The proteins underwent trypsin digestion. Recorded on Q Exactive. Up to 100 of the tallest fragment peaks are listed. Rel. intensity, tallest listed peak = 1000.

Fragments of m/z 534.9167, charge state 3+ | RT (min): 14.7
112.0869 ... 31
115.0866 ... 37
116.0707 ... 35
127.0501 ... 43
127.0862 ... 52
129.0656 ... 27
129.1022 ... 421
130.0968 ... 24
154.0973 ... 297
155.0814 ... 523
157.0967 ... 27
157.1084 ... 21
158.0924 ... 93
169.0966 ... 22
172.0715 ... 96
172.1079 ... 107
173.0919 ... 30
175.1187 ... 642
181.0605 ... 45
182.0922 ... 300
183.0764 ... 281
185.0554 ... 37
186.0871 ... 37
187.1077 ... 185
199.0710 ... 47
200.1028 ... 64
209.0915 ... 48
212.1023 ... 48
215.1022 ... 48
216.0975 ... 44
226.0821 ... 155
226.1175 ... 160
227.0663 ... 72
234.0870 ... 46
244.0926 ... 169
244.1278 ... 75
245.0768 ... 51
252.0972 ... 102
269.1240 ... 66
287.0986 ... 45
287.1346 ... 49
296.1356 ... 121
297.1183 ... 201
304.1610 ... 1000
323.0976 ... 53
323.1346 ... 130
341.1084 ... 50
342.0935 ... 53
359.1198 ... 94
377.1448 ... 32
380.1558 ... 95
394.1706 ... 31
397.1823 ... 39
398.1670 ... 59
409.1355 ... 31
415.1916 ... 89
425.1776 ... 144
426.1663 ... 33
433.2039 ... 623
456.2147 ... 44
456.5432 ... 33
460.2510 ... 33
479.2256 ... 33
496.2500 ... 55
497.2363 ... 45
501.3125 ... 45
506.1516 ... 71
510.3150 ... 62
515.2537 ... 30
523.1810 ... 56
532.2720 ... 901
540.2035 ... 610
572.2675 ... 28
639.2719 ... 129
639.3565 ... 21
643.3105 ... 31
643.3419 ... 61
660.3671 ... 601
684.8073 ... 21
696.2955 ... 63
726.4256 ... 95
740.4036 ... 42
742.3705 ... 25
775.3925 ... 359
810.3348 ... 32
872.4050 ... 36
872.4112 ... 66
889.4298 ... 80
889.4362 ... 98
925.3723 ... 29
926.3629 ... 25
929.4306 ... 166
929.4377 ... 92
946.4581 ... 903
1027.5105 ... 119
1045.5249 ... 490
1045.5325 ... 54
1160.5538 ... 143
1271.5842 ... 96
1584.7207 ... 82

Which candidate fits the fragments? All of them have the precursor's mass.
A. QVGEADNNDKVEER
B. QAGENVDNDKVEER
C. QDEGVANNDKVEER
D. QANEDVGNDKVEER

Choose D, QANEDVGNDKVEER. The b and y ion matches total 7 for A, 8 for B, 8 for C and 11 for D.

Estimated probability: 0.99
Fragment matches: y1 175.1187, y2 304.1610, y3 433.2039, y4 532.2720, y5 660.3671, y6 775.3925, y7 889.4362, y8 946.4581, y9 1045.5249, y10 1160.5538, b2 200.1028, y1-H2O 157.1084, y1-NH3 158.0924, y2-NH3 287.1346, y3-H2O 415.1916, y5-NH3 643.3419, y7-NH3 872.4112, y8-NH3 929.4306, y9-H2O 1027.5105, y10-NH3++ 572.2675, y11-H2O 1271.5842, b2-H2O 182.0922, b2-NH3 183.0764, b3-H2O 296.1356, b3-NH3 297.1183, b4-H2O 425.1776, b4-NH3 426.1663, b5-H2O 540.2035, b6-H2O 639.2719, b7-H2O 696.2955, b8-H2O 810.3348, b9-H2O 925.3723, a2 172.1079, int. VG-CO 129.1022, int. VG 157.0967, int. GN 172.0715, int. AN 186.0871, int. DV-CO 187.1077, int. DV 215.1022, int. NE-CO 216.0975, int. NE-H2O 226.0821, int. ED-H2O 227.0663, int. NE 244.0926, int. DK 244.1278, int. ED 245.0768, int. GND 287.0986, int. NED-H2O 341.1084, int. NED 359.1198, imm(R-NH3) 112.0869